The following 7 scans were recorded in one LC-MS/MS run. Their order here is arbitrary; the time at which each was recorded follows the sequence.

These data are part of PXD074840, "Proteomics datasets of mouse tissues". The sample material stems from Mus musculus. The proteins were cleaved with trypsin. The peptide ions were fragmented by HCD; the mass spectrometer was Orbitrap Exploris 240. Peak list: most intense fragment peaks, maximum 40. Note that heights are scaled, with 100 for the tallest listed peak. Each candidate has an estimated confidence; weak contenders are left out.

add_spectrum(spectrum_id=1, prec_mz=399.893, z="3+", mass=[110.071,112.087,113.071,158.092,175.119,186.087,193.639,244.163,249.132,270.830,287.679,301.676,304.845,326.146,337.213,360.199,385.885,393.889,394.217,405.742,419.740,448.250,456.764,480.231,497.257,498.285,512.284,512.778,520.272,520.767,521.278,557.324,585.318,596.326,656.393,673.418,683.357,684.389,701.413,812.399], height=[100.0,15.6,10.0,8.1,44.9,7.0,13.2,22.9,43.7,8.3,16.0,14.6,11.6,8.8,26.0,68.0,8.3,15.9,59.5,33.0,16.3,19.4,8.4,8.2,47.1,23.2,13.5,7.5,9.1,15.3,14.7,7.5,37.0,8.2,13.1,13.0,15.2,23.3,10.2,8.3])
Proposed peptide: [TMT6plex]-RESVHGQR
Estimated confidence: 0.99
Competing matches: -
Marked peaks: 110.071 is imm H; 112.087 is imm R-NH3; 158.092 is y1-NH3; 175.119 is y1; 186.087 is int GQ; 193.639 is b1++; 249.132 is y4++; 301.676 is b3++; 360.199 is y3; 393.889 is precursor-H2O+++; 394.217 is precursor-NH3+++; 419.740 is b5++; 448.250 is b6++; 480.231 is y4-NH3; 497.257 is y4; 498.285 is b2-NH3; 512.284 is b7++; 585.318 is b3-NH3; 596.326 is y5; 673.418 is a4; 683.357 is y6; 684.389 is b4-NH3; 701.413 is b4; 812.399 is y7
Recorded at 6.3 min

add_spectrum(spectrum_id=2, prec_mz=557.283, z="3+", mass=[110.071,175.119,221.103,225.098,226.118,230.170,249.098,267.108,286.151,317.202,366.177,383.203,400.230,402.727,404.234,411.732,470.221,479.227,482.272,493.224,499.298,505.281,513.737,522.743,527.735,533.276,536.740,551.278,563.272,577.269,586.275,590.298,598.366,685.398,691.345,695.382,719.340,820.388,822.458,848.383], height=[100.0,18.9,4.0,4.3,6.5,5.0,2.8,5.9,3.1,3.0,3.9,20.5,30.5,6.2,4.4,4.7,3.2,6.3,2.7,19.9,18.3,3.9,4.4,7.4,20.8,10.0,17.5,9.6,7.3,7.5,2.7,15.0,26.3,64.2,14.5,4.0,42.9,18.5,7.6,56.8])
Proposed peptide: [TMT6plex]-SSEGEEHSVVPQR
Estimated confidence: 0.99
Competing matches: -
Marked peaks: 110.071 is imm H; 175.119 is y1; 225.098 is int HS; 226.118 is int PQ; 230.170 is whole tag; 249.098 is int EH-H2O; 267.108 is int EH; 286.151 is y2-NH3; 317.202 is b1; 383.203 is y3-NH3; 400.230 is y3; 402.727 is y7-H2O++; 404.234 is b2; 411.732 is y7++; 482.272 is y4-NH3; 493.224 is b7++; 499.298 is y4; 505.281 is a3; 527.735 is b8-H2O++; 533.276 is b3; 536.740 is b8++; 551.278 is precursor-H2O+++; 577.269 is b9-H2O++; 586.275 is b9++; 590.298 is b4; 598.366 is y5; 685.398 is y6; 691.345 is a5; 719.340 is b5; 820.388 is a6; 822.458 is y7; 848.383 is b6
Recorded at 19.8 min

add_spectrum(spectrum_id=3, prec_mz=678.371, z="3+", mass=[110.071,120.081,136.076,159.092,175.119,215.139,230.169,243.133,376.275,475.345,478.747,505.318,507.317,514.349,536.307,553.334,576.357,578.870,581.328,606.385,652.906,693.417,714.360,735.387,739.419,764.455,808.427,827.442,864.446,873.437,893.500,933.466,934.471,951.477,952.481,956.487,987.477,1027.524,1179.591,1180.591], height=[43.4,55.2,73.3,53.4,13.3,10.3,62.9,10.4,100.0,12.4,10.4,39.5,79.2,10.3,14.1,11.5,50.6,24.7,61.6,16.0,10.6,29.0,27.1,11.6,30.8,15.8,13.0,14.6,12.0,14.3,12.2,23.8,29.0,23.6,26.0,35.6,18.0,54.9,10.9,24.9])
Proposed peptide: TIRPMDIEAIEASVMK[TMT6plex]
Estimated confidence: 0.99
Competing matches: -
Marked peaks: 215.139 is b2; 230.169 is whole tag; 376.275 is y1; 478.747 is b8++; 507.317 is y2; 581.328 is b5-H2O; 606.385 is y3; 693.417 is y4; 714.360 is b6; 764.455 is y5; 827.442 is b7; 893.500 is y6; 956.487 is b8; 1027.524 is b9
Recorded at 64.5 min

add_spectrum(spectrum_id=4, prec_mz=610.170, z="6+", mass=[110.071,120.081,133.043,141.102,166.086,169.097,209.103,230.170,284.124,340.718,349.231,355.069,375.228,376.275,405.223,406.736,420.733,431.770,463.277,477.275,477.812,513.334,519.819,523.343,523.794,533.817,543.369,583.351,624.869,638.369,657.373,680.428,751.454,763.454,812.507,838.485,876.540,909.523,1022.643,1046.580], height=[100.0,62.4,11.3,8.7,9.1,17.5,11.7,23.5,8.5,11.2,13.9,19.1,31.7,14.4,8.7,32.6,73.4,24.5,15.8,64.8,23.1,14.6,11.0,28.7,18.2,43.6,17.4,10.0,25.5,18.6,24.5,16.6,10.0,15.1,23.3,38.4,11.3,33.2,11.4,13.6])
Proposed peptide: [TMT6plex]-LLSHC[Carbamidomethyl]LLVTLASHHPADFTPAVHASLDK[TMT6plex]F
Estimated confidence: 0.99
Competing matches: -
Marked peaks: 110.071 is imm H; 120.081 is imm F; 133.043 is imm C(cam); 141.102 is int PA-CO; 166.086 is y1; 169.097 is int PA; 209.103 is int HA; 230.170 is whole tag; 284.124 is int PAD; 340.718 is b4++; 405.223 is int PAVH; 420.733 is b5++; 477.275 is b6++; 523.343 is y2; 523.794 is y7++; 533.817 is b7++; 543.369 is b3; 583.351 is b8++; 624.869 is b9-H2O++; 638.369 is y3; 657.373 is y10++; 680.428 is b4; 751.454 is y4; 838.485 is y5; 909.523 is y6; 1046.580 is y7
Recorded at 69.0 min

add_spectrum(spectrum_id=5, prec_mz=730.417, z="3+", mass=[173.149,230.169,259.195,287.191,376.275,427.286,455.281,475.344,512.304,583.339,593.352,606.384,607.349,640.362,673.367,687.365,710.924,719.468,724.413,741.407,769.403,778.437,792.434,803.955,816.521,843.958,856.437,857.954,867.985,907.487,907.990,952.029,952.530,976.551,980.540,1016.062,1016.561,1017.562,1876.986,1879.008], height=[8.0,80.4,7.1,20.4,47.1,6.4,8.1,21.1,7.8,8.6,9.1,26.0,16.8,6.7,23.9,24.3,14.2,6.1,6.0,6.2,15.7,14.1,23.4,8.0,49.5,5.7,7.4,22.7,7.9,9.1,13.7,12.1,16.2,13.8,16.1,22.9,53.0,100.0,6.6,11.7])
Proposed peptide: [TMT6plex]-GPAGAGESK[TMT6plex]C[Carbamidomethyl]PLMVK[TMT6plex]
Estimated confidence: 0.99
Competing matches: -
Marked peaks: 230.169 is whole tag; 259.195 is a1; 287.191 is b1; 376.275 is y1; 427.286 is a3; 455.281 is b3; 475.344 is y2; 512.304 is b4; 583.339 is b5; 606.384 is y3; 607.349 is b9++; 640.362 is b6; 687.365 is b10++; 710.924 is y8++; 719.468 is y4; 724.413 is precursor-H2O+++; 741.407 is a7; 769.403 is b7; 792.434 is b12++; 803.955 is y10++; 816.521 is y5; 856.437 is b8; 857.954 is b13++; 867.985 is y12++; 907.487 is b14++; 907.990 is b14++ iso1; 952.029 is y14++; 952.530 is y14++ iso1; 976.551 is y6
Recorded at 41.4 min

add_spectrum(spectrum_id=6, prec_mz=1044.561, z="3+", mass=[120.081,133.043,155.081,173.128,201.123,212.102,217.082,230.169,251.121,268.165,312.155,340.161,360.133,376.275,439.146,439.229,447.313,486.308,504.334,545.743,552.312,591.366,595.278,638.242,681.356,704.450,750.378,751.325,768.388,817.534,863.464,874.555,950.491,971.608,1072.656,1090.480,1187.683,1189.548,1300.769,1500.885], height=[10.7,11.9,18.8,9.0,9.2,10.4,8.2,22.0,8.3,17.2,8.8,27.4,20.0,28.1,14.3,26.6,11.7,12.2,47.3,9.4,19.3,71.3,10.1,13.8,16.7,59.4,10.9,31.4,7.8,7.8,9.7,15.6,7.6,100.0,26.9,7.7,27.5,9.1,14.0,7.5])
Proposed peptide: FMC[Carbamidomethyl]AQLPNQVLESISIIDTPGILSGAK[TMT6plex]
Estimated confidence: 0.99
Competing matches: -
Marked peaks: 120.081 is imm F; 133.043 is imm C(cam); 155.081 is int PG; 173.128 is int SI-CO; 201.123 is int SI; 212.102 is int PN; 217.082 is int ES; 230.169 is whole tag; 251.121 is a2; 268.165 is int PGI; 340.161 is int PNQ; 360.133 is int C[Carbamidomethyl]AQ; 376.275 is y1; 439.146 is b3; 439.229 is int PNQV; 447.313 is y2; 486.308 is y8++; 504.334 is y3; 552.312 is int PNQVL; 591.366 is y4; 638.242 is b5; 681.356 is int PNQVLE; 704.450 is y5; 751.325 is b6; 817.534 is y6; 874.555 is y7; 971.608 is y8; 1072.656 is y9; 1090.480 is b9; 1187.683 is y10; 1189.548 is b10; 1300.769 is y11; 1500.885 is y13
Recorded at 88.3 min

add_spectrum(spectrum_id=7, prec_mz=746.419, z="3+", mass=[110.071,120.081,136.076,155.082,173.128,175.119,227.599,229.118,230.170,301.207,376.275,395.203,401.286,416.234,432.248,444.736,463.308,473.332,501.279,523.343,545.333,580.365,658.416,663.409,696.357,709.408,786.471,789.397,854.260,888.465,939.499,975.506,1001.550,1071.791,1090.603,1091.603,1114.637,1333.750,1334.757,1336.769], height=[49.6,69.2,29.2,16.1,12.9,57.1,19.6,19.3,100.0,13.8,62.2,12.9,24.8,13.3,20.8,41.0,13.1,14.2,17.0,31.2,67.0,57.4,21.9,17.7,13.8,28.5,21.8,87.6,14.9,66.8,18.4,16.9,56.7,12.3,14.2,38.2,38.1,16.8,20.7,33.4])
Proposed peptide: [TMT6plex]-GQ[Deamidated]PFEVLLIATEEGFK[TMT6plex]
Estimated confidence: 0.98
Competing matches: -
Marked peaks: 120.081 is imm F; 229.118 is int EV; 230.170 is whole tag; 376.275 is y1; 416.234 is b2; 523.343 is y2; 580.365 is y3; 709.408 is y4; 789.397 is b5; 888.465 is b6; 939.499 is y6; 1001.550 is b7; 1114.637 is b8
Recorded at 89.5 min